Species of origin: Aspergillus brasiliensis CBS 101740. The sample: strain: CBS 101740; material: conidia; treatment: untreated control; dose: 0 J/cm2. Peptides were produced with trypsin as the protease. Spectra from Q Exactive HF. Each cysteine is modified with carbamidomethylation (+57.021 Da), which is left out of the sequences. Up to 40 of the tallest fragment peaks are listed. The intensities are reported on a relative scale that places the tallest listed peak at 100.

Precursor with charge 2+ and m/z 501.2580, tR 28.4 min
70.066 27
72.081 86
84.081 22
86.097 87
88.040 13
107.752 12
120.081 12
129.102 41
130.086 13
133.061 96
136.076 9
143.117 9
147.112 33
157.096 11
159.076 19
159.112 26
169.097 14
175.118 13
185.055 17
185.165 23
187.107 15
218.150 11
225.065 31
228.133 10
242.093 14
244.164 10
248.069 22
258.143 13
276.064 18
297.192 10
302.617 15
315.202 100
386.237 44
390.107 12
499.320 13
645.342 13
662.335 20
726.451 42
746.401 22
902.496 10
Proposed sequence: DCGGLIAPAK (prob. 0.99)
Molecular formula: C42H72N12O14S | Calculated mass: 1000.5012 Da | Error: +0.3 ppm | Intensity explained: 52% | Bonds covered: 7 of 9 | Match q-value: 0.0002 | Protein match: Oxidoreductase molybdopterin-binding domain-containing protein (ASPBRDRAFT_173972, A0A1L9UNY7) | Location: 283-292 | Organism: Aspergillus brasiliensis | Precursor neutral mass: 1000.501 Da | Residues the ladder does not order: D1-C2
Matched peaks: y3 = 315.202, L/I immonium = 86.097, y4 = 386.237, y8 = 726.451, y1-H2O = 129.102, y1 = 147.112, P immonium = 70.066, K-NH3 immonium = 84.081, a2 = 248.069, b2 = 276.064, internal AP = 169.097, y5 = 499.320, a1 = 88.040, y1-NH3 = 130.086, b4 = 390.107, y2 = 218.150, y3-H2O = 297.192, internal GGL = 228.133